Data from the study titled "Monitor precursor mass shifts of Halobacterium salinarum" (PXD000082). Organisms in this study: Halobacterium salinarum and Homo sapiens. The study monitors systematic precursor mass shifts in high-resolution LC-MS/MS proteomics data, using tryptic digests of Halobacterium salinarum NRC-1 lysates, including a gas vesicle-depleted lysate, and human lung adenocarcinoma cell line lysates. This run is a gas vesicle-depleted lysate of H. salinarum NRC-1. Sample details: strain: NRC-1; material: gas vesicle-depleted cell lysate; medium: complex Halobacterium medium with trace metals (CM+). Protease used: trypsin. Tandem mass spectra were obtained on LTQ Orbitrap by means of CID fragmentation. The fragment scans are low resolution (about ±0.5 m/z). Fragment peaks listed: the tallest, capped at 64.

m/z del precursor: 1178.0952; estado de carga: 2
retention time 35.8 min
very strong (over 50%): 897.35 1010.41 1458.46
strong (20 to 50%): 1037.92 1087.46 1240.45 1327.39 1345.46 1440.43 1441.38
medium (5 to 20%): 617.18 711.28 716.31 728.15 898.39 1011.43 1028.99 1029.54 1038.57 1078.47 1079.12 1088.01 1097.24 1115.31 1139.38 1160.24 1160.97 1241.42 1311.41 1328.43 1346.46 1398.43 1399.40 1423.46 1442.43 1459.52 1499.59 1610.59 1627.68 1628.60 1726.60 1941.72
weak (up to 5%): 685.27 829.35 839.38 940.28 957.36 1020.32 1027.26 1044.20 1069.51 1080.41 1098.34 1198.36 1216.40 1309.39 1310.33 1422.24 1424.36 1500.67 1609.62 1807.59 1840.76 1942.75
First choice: SNLVTNVQTSATELPDHPAVVY, 99%
Modifications: none; Molecular formula: C103H163N27O36; Theoretical neutral mass: 2354.1754 Da; Error: +0.2 ppm; Intensity explained: 73%; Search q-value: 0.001; Protein match: Acyl-CoA synthetase (acs3, B0R5D9); Protein positions: 2-23; Organism: Halobacterium salinarum
What each peak is: 685.27 = y6+; 711.28 = b7-NH3+; 728.15 = b7+; 839.38 = b8-NH3+; 897.35 = y8+; 898.39 = y8+ isotope; 940.28 = b9-NH3+; 957.36 = b9+; 1010.41 = y9+; 1011.43 = y9+ isotope; 1027.26 = b10-NH3+; 1037.92 = b20++; 1044.20 = b10+; 1087.46 = b21++; 1115.31 = b11+; 1139.38 = y10+; 1198.36 = b12-H2O+; 1216.40 = b12+; 1240.45 = y11+; 1241.42 = y11+ isotope; 1311.41 = y12+; 1327.39 = b13-H2O+; 1345.46 = b13+; 1346.46 = b13+ isotope; 1398.43 = y13+; 1399.40 = y13+ isotope; 1440.43 = b14-H2O+; 1458.46 = b14+; 1459.52 = b14+ isotope; 1499.59 = y14+; 1500.67 = y14+ isotope; 1609.62 = y15-H2O+; 1610.59 = y15-NH3+; 1627.68 = y15+; 1628.60 = y15+ isotope; 1726.60 = y16+; 1807.59 = b17+; 1840.76 = y17+; 1941.72 = y18+; 1942.75 = y18+ isotope